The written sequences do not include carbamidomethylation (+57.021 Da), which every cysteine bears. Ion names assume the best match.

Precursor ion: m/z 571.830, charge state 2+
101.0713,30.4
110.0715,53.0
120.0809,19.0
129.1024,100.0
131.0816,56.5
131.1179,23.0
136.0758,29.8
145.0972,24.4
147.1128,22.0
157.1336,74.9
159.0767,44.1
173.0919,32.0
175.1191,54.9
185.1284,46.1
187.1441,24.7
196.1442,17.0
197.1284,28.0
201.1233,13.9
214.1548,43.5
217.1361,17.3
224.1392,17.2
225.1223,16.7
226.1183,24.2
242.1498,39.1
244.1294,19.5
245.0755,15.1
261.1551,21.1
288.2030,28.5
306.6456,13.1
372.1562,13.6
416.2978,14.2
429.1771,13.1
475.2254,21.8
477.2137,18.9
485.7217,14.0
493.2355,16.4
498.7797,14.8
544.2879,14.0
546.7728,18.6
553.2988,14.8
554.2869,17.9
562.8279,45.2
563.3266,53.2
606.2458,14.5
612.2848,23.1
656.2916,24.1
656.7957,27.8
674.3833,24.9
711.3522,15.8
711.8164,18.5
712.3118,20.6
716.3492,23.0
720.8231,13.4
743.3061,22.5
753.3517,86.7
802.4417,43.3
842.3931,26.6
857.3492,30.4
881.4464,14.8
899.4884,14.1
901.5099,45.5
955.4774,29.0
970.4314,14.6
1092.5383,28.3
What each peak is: 101.07 (a1+) | 129.10 (y1-H2O+) | 147.11 (y1+) | 214.15 (a2+) | 224.14 (b2-H2O+) | 225.12 (b2-NH3+) | 242.15 (b2+) | 416.30 (y3+) | 498.78 (b8++) | 562.83 (prec-H2O++) | 563.33 (prec-H2O++ 13C) | 674.38 (y5+) | 802.44 (y6+) | 901.51 (y7+)
Suggested sequence: QLVQEELRK, 99%
Modifications: none; Intensity explained: 28%; Backbone bonds with an ion: 5 of 8; Measured neutral mass: 1141.645 Da; Order taken from the database: Q1-L2, L7-R8
Probable co-eluting peptide: ALVTTHHLMVHGNER, charge 3, m/z 572.30; its peaks: 175.12 (y1+) | 185.13 (b2+) | 475.23 (y4+) | 612.28 (y5+) | 711.35 (y6+) | 842.39 (y7+) | 955.48 (y8+) | 1092.54 (y9+)

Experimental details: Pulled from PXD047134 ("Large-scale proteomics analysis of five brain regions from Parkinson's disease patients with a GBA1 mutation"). organism=Homo sapiens. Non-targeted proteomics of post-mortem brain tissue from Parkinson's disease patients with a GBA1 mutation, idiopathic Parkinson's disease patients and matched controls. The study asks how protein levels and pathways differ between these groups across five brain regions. Recorded for this sample: material: brain tissue; clinical group: idiopathic Parkinson's disease. The sample was digested using trypsin. The measurements used Q Exactive HF as the mass spectrometer and HCD for fragmentation.